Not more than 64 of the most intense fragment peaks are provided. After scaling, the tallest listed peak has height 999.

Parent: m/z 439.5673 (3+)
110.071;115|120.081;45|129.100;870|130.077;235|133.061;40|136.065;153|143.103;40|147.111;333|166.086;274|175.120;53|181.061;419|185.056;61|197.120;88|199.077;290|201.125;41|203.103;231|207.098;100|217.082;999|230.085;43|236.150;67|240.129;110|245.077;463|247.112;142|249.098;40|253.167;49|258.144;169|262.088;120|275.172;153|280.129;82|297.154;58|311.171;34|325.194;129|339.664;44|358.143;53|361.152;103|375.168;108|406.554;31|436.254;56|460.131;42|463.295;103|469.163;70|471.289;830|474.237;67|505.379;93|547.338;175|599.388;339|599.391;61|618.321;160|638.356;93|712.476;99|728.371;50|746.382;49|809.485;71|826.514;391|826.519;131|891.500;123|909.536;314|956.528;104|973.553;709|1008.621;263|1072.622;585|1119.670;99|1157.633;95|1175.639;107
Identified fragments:
147.11 → y1
217.08 → a2
236.15 → y4++
245.08 → b2
247.11 → internal VM[+15.9949]
258.14 → y2-NH3
262.09 → internal M[+15.9949]N
275.17 → y2
361.15 → internal VM[+15.9949]N
375.17 → internal M[+15.9949]NI
471.29 → y4
474.24 → internal VM[+15.9949]NI
599.39 → y5
712.48 → y6
809.49 → y7-NH3
826.51 → y7
956.53 → y8-NH3
973.55 → y8
1008.62 → y9-CH4SO
1072.62 → y9
Leading candidate: DEVM[+15.9949]NIKPVQK (99%)
Monoisotopic mass: 1315.6806 Da
Share of listed intensity explained: 52%
Residues the ladder does not order: D1-E2, P8-V9

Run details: The protease used was trypsin.